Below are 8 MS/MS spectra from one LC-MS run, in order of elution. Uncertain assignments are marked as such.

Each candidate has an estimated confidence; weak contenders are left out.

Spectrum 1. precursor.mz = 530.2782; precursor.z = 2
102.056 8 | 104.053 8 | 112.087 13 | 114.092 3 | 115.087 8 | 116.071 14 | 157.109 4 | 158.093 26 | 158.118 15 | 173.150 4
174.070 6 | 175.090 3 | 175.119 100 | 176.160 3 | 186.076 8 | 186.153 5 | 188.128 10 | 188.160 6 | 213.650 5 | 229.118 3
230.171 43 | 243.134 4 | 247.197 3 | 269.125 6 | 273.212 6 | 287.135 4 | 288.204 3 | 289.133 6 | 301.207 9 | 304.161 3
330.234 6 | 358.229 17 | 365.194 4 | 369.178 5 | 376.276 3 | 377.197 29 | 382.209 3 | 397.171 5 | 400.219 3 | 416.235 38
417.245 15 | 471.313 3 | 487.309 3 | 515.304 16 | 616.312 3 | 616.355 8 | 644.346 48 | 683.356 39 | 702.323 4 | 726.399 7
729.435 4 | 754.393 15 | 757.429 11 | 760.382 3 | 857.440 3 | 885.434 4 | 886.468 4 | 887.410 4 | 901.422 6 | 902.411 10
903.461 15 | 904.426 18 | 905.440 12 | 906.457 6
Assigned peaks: immonium M = 104.053 | immonium R-NH3 = 112.087 | y1-H2O = 157.109 | y1-NH3 = 158.093 | y1 = 175.119 | intact tag = 230.171 | y2-NH3 = 289.133 | a1 = 330.234 | b1 = 358.229 | y3 = 377.197 | ID(-18.01)DA internal = 397.171 | b2 = 471.313 | b4 = 683.356 | y6 = 702.323 | a5 = 726.399 | b5 = 754.393 | a6 = 857.440 | b6 = 885.434
Likeliest peptide: (+229.16)-QID(-18.01)DAMR
Confidence in the match: 0.45
Competing matches: (+229.16)-QIDD(-18.01)AMR, 0.45
The site of the modification is ambiguous.

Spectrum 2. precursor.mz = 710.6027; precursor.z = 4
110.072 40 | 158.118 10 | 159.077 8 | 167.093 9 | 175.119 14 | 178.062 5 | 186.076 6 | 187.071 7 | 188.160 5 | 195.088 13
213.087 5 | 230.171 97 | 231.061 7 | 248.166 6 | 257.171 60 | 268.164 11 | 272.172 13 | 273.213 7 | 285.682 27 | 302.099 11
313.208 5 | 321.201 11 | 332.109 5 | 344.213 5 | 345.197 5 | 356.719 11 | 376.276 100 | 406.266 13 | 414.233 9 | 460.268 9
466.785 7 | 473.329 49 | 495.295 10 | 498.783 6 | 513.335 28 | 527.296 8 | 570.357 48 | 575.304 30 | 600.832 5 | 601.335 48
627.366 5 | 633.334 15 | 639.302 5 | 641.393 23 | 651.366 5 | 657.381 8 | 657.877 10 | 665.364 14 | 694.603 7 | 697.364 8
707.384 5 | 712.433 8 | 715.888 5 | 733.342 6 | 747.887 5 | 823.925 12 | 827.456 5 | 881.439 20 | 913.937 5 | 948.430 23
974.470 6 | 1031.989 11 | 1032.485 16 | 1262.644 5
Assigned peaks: immonium H = 110.072 | DA-CO internal = 159.077 | GH-CO internal = 167.093 | DA internal = 187.071 | GH internal = 195.088 | PD internal = 213.087 | intact tag = 230.171 | DD internal = 231.061 | y2++ = 257.171 | y3++ = 285.682 | DDA internal = 302.099 | y4++ = 321.201 | TDD internal = 332.109 | y5++ = 356.719 | y1 = 376.276 | y6++ = 414.233 | b4++ = 498.783 | y2 = 513.335 | b5++ = 527.296 | y3 = 570.357 | b3-CH4SO = 575.304 | DK(+229.16)GP internal = 627.366 | b7++ = 633.334 | b3 = 639.302 | y4 = 641.393 | b8++ = 697.364 | y5 = 712.433 | b9++ = 747.887 | y6 = 827.456
Likeliest peptide: (+229.16)-M(+15.99)FDK(+229.16)GPDQTTDDADDAAGHK(+229.16) selected as M+1
Confidence in the match: 0.99

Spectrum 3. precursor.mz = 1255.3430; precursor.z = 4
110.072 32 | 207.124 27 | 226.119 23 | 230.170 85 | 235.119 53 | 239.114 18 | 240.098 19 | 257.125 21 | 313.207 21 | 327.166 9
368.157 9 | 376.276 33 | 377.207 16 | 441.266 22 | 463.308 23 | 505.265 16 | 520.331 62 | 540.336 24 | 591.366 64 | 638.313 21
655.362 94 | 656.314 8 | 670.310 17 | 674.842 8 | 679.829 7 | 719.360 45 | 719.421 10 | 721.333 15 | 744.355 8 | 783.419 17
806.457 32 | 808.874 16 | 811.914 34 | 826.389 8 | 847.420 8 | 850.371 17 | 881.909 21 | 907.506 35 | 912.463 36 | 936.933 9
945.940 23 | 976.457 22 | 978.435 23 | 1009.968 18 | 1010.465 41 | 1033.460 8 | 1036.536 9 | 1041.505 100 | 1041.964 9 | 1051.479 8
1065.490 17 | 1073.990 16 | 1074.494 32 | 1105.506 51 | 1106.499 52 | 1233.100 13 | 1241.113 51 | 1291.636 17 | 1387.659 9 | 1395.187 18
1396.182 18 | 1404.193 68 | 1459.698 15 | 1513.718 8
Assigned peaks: immonium H = 110.072 | PH-CO internal = 207.124 | PQ internal = 226.119 | intact tag = 230.170 | PH internal = 235.119 | HT internal = 239.114 | QQ internal = 257.125 | PQT internal = 327.166 | HTE internal = 368.157 | y1 = 376.276 | b1 = 377.207 | b2-CH4SO = 441.266 | y2 = 463.308 | b2 = 505.265 | y3 = 520.331 | b3-CH4SO = 540.336 | y4 = 591.366 | b4-CH4SO = 655.362 | b9++ = 670.310 | b4 = 719.360 | y5 = 719.421 | b5-CH4SO = 783.419 | y6 = 806.457 | b5 = 847.420 | y7 = 907.506 | b6-CH4SO = 912.463 | b6 = 976.457 | b15-NH3++ = 1033.460 | y8 = 1036.536 | b7-CH4SO = 1041.505 | b15++ = 1041.964 | b7 = 1105.506 | b16++ = 1106.499 | y19++ = 1241.113 | y20++ = 1291.636 | y22-H2O++ = 1395.187 | y22++ = 1404.193 | y23-H2O++ = 1459.698
Likeliest peptide: (+229.16)-M(+15.99)QVDQEEPHTEEQQQQ(+0.98)PQTPAENK(+229.16)AESEEMETSQAGSK(+229.16)
Confidence in the match: 0.25
Competing matches: (+229.16)-M(+15.99)QVDQEEPHTEEQQ(+0.98)QQPQTPAENK(+229.16)AESEEMETSQAGSK(+229.16), 0.25; (+229.16)-M(+15.99)QVDQEEPHTEEQ(+0.98)QQQPQTPAENK(+229.16)AESEEMETSQAGSK(+229.16), 0.20; (+229.16)-M(+15.99)QVDQEEPHTEEQQQQPQTPAENK(+229.16)AESEEMETSQAGSK(+229.16) selected as M+1, 0.15; none of these, 0.15
Either deamidation, or the instrument picked a heavier isotope.

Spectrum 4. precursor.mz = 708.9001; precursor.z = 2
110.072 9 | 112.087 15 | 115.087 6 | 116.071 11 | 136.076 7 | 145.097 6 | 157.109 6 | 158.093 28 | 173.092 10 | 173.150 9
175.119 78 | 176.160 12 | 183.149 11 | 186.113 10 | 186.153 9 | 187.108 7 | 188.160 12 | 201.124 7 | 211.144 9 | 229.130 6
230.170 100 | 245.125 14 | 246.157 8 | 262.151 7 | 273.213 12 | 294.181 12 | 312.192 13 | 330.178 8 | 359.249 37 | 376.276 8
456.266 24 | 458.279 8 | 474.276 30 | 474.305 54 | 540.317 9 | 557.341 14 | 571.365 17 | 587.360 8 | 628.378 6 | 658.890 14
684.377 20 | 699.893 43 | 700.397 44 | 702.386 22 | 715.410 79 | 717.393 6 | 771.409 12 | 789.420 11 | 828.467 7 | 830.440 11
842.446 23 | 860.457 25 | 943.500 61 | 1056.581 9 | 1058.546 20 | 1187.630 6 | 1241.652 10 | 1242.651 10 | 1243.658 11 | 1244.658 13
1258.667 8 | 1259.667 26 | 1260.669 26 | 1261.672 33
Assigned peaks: immonium R-NH3 = 112.087 | y1-H2O = 157.109 | y1-NH3 = 158.093 | y1 = 175.119 | intact tag = 230.170 | y2-NH3 = 245.125 | y2 = 262.151 | y4 = 474.305 | b2 = 571.365 | prec-H2O++ = 699.893 | prec-H2O++ iso1 = 700.397 | y6 = 717.393 | b4 = 828.467 | b5 = 943.500 | b6 = 1056.581
Likeliest peptide: (+229.16)-IK(+100.02)EQDLVSR
Confidence in the match: 0.90

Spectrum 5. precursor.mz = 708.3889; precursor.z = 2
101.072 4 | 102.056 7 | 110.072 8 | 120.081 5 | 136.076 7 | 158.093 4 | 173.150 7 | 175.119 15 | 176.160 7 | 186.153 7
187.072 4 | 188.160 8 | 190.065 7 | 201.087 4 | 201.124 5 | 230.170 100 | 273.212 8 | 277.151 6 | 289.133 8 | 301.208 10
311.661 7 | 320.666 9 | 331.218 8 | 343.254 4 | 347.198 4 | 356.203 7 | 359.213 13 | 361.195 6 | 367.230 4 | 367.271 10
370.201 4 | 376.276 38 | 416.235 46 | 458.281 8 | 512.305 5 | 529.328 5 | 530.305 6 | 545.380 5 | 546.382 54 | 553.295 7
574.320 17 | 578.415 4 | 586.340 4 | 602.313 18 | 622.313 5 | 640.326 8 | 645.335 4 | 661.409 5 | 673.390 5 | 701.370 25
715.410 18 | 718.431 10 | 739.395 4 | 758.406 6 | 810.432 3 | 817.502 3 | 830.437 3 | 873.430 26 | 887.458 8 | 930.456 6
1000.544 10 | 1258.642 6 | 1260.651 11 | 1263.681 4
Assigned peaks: immonium H = 110.072 | intact tag = 230.170 | a1 = 273.212 | b1 = 301.208 | y1 = 376.276 | b2 = 416.235 | y2-NH3 = 512.305 | b4 = 586.340 | b5 = 701.370 | y3 = 715.410 | y4 = 830.437 | y6 = 1000.544
Likeliest peptide: (+229.16)-ADLGDWH(+15.99)K(+229.16)
Confidence in the match: 0.60
Competing matches: (+229.16)-ADLGDW(+15.99)HK(+229.16), 0.10; none of these, 0.30
The site of the modification is ambiguous.

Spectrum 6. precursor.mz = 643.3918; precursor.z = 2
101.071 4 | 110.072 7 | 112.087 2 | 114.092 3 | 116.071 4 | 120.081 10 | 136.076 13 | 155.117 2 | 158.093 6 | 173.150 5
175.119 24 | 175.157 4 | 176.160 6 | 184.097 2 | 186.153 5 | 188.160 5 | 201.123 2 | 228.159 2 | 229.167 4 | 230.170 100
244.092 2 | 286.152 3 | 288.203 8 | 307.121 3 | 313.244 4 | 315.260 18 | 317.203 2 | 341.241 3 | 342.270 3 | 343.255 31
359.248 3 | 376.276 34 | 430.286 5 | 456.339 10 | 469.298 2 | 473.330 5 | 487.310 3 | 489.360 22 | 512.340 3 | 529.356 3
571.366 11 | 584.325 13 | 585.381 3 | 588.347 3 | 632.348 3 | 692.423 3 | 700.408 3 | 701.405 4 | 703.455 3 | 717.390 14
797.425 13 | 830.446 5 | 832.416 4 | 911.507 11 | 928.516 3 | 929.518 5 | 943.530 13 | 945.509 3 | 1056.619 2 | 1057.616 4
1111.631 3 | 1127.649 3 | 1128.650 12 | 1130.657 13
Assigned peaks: intact tag = 230.170 | a1 = 315.260 | b1 = 343.255 | y1-NH3 = 359.248 | y1 = 376.276 | b2 = 456.339 | y2 = 489.360 | b3 = 585.381 | b4 = 700.408 | y4 = 701.405 | b5 = 797.425 | y5 = 830.446 | y6 = 943.530
Likeliest peptide: (+229.16)-ILEDD(-18.01)LK(+229.16)
Confidence in the match: 0.85
Competing matches: none of these, 0.15

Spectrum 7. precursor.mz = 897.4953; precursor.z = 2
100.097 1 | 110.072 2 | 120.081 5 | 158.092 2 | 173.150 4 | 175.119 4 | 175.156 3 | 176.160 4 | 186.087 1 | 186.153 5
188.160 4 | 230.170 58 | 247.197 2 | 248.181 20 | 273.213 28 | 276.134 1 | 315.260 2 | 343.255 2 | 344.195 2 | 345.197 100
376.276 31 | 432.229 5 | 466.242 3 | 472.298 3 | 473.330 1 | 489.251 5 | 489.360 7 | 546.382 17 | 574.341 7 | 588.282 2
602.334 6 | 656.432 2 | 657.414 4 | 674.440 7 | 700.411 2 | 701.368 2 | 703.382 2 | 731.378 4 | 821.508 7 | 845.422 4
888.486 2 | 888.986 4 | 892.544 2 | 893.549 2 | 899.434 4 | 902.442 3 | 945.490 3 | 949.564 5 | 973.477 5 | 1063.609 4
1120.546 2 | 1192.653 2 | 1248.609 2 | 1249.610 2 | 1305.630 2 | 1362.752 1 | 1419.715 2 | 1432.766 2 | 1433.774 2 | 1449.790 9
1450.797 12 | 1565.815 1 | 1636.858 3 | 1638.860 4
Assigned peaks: immonium F = 120.081 | QG-CO internal = 158.092 | QG internal = 186.087 | intact tag = 230.170 | FQ internal = 276.134 | b1 = 345.197 | y1 = 376.276 | b2 = 432.229 | b3 = 489.251 | y2 = 489.360 | y3 = 546.382 | a4 = 574.341 | b4 = 602.334 | y4-H2O = 656.432 | y4-NH3 = 657.414 | y4 = 674.440 | a5 = 703.382 | b5 = 731.378 | y5 = 821.508 | b6 = 845.422 | prec-H2O++ = 888.486 | prec-NH3++ = 888.986 | y6 = 892.544 | y6 iso1 = 893.549 | b7 = 902.442 | a8 = 945.490 | y7 = 949.564 | b8 = 973.477 | y8 = 1063.609 | b9 = 1120.546 | y9 = 1192.653 | b10 = 1248.609 | b10 iso1 = 1249.610 | b11 = 1305.630 | y11 = 1362.752 | y12-NH3 = 1432.766 | y12-NH3 iso1 = 1433.774 | y12 = 1449.790 | y12 iso1 = 1450.797
Likeliest peptide: (+229.16)-N(+0.98)SGIENGAFQGLK(+229.16)
Confidence in the match: 0.99

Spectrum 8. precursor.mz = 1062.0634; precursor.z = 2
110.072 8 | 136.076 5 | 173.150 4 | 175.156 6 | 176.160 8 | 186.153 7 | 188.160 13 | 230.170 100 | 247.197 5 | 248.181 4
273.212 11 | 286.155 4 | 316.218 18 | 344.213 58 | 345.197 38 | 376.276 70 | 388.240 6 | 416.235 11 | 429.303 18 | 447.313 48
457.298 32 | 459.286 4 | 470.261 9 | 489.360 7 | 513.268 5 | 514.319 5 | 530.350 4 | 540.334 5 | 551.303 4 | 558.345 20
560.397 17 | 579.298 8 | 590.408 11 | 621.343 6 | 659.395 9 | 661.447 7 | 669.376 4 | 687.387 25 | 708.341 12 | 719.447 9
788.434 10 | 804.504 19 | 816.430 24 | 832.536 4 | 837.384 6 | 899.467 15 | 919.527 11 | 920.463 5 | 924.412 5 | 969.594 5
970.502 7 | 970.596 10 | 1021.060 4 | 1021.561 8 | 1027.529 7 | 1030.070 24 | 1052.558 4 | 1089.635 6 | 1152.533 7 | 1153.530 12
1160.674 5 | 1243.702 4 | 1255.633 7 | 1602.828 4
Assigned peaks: intact tag = 230.170 | a1 = 316.218 | b1 = 344.213 | y1 = 376.276 | a2 = 429.303 | y2 = 447.313 | b2 = 457.298 | a3 = 530.350 | b3-H2O = 540.334 | b3 = 558.345 | y3 = 560.397 | a4 = 659.395 | y4 = 661.447 | b4-H2O = 669.376 | b4 = 687.387 | a5 = 788.434 | y5 = 804.504 | b5 = 816.430 | b6-CH4SO = 899.467 | y6 = 919.527 | b7-CH4SO = 970.502 | b8-CH4SO = 1027.529 | prec-CH4SO++ = 1030.070 | y8 = 1089.635 | y9 = 1160.674 | y10-CH4SO = 1243.702 | b10-CH4SO = 1255.633
Likeliest peptide: (+229.16)-NLTEEM(+15.99)AGLDE(+14.02)TIAK(+229.16)
Confidence in the match: 0.90

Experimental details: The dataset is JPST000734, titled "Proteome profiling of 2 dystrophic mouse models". Sampled organism(s): Mus musculus. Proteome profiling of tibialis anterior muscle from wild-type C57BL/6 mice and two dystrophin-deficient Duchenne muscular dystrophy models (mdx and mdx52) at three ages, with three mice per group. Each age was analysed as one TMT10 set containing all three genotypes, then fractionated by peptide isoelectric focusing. Proteins were digested with trypsin. Instrument: Q Exactive (fragmentation by HCD).